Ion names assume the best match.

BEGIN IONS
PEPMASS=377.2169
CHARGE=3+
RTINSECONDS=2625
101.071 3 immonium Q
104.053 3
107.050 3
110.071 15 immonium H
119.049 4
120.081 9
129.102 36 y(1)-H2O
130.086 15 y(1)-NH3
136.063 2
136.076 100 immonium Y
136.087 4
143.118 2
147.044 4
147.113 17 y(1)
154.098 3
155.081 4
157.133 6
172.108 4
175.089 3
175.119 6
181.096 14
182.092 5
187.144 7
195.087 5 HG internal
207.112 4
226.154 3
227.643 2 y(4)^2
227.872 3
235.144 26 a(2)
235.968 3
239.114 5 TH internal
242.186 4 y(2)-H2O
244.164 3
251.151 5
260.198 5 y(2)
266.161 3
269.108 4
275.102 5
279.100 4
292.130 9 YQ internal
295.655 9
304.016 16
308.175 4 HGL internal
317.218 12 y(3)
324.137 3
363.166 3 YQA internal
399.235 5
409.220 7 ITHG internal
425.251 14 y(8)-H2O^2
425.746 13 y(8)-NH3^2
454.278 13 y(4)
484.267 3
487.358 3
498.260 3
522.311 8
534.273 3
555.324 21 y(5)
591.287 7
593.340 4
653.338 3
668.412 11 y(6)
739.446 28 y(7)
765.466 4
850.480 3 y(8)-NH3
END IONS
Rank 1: VYQAITHGLK (confidence 99%)
Mods: none; Calculated mass: 1128.6291 Da; Matched intensity: 66%; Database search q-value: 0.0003; Measured neutral mass: 1128.629 Da

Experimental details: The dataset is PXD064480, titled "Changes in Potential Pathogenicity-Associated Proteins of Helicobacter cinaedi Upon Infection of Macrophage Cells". Species: Helicobacter cinaedi CCUG 18818 = ATCC BAA-847. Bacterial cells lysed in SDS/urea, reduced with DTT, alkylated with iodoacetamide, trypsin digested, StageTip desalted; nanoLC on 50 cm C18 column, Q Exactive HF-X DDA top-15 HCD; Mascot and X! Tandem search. Sample conditions: strain: ATCC BAA-847. Protein digestion was performed with trypsin.